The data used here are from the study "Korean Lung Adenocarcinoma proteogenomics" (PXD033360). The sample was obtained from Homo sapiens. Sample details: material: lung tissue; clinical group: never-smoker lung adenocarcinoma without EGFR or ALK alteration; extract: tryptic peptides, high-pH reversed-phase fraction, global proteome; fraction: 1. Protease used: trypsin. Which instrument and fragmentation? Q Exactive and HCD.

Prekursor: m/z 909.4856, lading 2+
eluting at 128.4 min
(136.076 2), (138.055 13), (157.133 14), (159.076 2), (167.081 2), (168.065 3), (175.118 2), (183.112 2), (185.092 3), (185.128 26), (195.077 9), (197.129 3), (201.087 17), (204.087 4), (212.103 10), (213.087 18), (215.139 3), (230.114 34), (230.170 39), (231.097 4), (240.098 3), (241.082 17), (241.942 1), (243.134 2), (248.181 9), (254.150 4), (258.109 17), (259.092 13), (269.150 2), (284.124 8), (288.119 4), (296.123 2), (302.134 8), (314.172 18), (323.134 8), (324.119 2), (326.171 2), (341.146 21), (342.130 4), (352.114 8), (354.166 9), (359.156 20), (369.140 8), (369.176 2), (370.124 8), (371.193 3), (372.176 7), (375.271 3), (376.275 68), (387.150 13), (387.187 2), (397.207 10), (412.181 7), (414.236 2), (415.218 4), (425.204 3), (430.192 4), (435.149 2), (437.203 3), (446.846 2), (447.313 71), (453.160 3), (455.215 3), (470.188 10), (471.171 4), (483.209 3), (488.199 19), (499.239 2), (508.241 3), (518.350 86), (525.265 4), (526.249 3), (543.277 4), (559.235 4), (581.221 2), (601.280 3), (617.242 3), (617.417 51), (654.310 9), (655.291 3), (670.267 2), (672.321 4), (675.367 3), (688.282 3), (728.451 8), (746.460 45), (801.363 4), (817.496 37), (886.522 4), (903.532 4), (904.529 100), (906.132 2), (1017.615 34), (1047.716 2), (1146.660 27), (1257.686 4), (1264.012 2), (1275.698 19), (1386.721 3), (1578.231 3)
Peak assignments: {"y1 +K[+229.1629]": 376.275, "y2 +A": 447.313, "y3 +A": 518.350, "y4 +V": 617.417, "y5 +E": 746.460, "y6 +A": 817.496, "y7 +S": 904.529, "y8 +I": 1017.615, "y9 +E": 1146.660, "y10 +E": 1275.698, "b2 +LA": 185.128, "b3 +E": 314.172, "b4 +T": 415.218, "b5 +Q": 543.277, "b6 +E": 672.321, "b7 +E": 801.363, "y5-18": 728.451, "y7-18": 886.522, "y10-18": 1257.686, "y11-17": 1386.721, "b4-18": 397.207, "b5-18": 525.265, "b5-17": 526.249, "b6-18": 654.310, "b6-17": 655.291, "a2": 157.133, "int. SA": 159.076, "int. AE": 201.087, "int. TQ-18": 212.103, "int. ET-18": 213.087, "int. EI-28": 215.139, "int. TQ": 230.114, "int. ET": 231.097, "int. QE-18": 240.098, "int. EE-18": 241.082, "int. EI": 243.134, "int. QE": 258.109, "int. EE": 259.092, "int. AET-18": 284.124, "int. SAE": 288.119, "int. AET": 302.134, "int. ETQ-18": 341.146, "int. EEI-18": 354.166, "int. ETQ": 359.156, "int. QEE-18": 369.140, "int. AEVA": 371.193, "int. EEI": 372.176, "int. QEE": 387.150, "int. SAEV": 387.187, "int. AETQ": 430.192, "int. ETQE": 488.199, "intact tag": 230.170}
Sequences that fit: {"LAETQEEISAEVAAK[+229.1629]": "99%"}
Modifications: a TMT 6/10/11-plex tag on K15; Calculated mass: 1816.9621 Da; Mass error: -3.0 ppm; Bond coverage: 13 of 14; Source protein: Putative RNA-binding protein Luc7-like 2 (LUC7L2, Q9Y383); Species: Homo sapiens; Neutral mass: 1816.957 Da